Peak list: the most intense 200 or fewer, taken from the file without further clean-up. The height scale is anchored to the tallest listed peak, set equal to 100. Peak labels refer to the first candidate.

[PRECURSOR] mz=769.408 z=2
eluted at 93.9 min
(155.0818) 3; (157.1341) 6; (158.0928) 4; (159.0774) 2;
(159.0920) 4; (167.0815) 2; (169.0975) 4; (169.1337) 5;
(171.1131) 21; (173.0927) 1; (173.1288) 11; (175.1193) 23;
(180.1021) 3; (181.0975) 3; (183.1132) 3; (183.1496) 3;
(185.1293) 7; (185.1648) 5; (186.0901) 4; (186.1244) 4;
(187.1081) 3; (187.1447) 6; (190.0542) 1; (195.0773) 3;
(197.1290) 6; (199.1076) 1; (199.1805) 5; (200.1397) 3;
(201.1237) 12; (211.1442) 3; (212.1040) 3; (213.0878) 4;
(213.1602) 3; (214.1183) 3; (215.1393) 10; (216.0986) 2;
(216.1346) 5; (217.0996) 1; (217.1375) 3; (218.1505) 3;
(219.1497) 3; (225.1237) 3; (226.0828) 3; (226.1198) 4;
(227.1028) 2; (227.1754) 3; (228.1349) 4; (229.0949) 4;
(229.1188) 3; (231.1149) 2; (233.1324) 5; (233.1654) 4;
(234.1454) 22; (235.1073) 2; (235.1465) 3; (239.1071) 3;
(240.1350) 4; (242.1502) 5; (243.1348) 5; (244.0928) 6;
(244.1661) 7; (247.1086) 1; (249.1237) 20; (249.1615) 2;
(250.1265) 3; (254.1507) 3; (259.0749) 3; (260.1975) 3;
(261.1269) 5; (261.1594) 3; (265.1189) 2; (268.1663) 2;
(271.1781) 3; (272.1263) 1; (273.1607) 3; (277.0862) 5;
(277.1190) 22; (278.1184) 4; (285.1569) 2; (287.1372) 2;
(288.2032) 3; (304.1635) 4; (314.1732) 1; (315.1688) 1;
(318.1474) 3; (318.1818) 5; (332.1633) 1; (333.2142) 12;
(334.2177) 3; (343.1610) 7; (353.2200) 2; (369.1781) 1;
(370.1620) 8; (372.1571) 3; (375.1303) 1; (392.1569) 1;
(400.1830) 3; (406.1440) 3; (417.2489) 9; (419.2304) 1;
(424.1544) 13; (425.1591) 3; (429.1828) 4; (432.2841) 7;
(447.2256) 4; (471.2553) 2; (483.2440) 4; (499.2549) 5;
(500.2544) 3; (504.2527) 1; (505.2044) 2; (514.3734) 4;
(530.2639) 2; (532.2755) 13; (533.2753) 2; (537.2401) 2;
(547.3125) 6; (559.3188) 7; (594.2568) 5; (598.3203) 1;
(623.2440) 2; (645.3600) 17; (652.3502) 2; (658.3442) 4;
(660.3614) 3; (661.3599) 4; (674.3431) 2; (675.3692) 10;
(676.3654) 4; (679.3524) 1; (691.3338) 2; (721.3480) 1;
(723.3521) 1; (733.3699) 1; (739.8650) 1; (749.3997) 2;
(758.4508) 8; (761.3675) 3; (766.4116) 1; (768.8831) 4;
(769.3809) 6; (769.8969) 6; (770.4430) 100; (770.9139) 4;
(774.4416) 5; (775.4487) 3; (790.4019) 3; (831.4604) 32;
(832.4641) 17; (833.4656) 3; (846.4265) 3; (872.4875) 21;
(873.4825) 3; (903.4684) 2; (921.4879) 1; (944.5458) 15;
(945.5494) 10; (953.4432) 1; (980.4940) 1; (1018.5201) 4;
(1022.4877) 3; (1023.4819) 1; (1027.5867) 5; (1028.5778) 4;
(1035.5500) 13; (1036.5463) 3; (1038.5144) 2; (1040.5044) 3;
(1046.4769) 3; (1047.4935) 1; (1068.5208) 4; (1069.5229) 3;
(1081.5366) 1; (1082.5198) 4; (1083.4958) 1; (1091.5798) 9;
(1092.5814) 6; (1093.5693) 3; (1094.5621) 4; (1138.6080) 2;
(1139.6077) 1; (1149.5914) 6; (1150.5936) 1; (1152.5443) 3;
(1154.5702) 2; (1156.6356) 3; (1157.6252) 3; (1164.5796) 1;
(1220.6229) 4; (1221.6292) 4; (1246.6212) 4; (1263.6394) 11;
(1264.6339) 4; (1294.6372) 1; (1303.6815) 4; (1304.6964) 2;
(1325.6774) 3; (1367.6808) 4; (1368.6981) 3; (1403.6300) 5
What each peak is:
y8: 831.4604
y2: 234.1454
b2: 171.1131
y8 M+1: 832.4641
y9: 944.5458
internal FEM[+15.9949]: 424.1544
y3: 333.2142
y9 M+1: 945.5494
y6: 675.3692
y10: 1091.5798
y4: 432.2841
internal VQD: 343.1610
y5: 547.3125
y10 M+1: 1092.5814
y10-64: 1027.5867
y7: 774.4416
b3: 318.1818
y2-18: 216.1346
b5: 594.2568
y11 M+1: 1221.6292
y11: 1220.6229
y6-17: 658.3442
y12: 1367.6808
b4: 447.2256
internal GVQD: 400.1830
y2 M+1: 235.1465
y8 M+2: 833.4656
internal FEM[+15.9949] M+1: 425.1591
internal FEM[+15.9949]-18: 406.1440
y7 M+1: 775.4487
y3 M+1: 334.2177
internal M[+15.9949]LG: 318.1474
internal FEM[+15.9949]L: 537.2401
b5-64: 530.2639
internal GVQ: 285.1569
internal DVV: 314.1732
a4: 419.2304
Assignment: AVFEM[+15.9949]LGVQDVVSK
P(correct): 99%
Mods: oxidation on M5
Backbone bonds with an ion: 11 of 13
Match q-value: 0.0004
Precursor neutral mass: 1536.801 Da
Order not fixed by the main ion series: A1-V2, S13-K14

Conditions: The proteins had been digested by trypsin. Instrument = Q Exactive.